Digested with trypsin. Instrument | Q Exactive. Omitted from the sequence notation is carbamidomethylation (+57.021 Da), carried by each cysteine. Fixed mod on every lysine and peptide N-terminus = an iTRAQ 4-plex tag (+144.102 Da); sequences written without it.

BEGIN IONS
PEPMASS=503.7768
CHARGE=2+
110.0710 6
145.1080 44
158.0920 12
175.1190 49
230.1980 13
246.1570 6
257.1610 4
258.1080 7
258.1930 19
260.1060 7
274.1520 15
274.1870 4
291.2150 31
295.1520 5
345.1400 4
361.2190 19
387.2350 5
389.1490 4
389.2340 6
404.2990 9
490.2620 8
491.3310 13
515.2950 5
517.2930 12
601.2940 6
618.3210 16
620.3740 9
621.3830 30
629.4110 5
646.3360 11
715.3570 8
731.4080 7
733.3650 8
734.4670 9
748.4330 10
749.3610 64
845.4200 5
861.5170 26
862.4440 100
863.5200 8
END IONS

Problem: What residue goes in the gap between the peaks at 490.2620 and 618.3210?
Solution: The gap equals 128.0590 and corresponds to glutamine (Q), which has a residue mass of 128.0586.

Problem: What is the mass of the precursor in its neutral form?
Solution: In daltons, 1005.539, from (m/z − 1.00728) × 2.

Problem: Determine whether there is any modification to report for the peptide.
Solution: Negative.

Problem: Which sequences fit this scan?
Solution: LMQESVR
How sure: confident

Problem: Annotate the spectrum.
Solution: 145.1080 = cleaved tag | 158.0920 = y1-NH3 | 175.1190 = y1 | 230.1980 = a1 | 257.1610 = y2-NH3 | 258.1080 = int. QE | 258.1930 = b1 | 260.1060 = int. MQ | 274.1870 = y2 | 345.1400 = int. QES | 361.2190 = y3 | 389.1490 = int. MQE | 389.2340 = b2 | 490.2620 = y4 | 517.2930 = b3 | 601.2940 = y5-NH3 | 618.3210 = y5 | 646.3360 = b4 | 715.3570 = b5-H2O | 733.3650 = b5 | 749.3610 = y6

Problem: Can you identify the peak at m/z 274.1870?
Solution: The peak at m/z 274.1870 belongs to y2, i.e. the last 2 residues (VR), charge 1+.

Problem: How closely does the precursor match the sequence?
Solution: The calculated m/z equals 503.7772; accordingly, the error equals -0.8 ppm.

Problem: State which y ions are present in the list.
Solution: y1, y2, y3, y4, y5 and y6.

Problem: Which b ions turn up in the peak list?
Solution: b1, b2, b3, b4 and b5.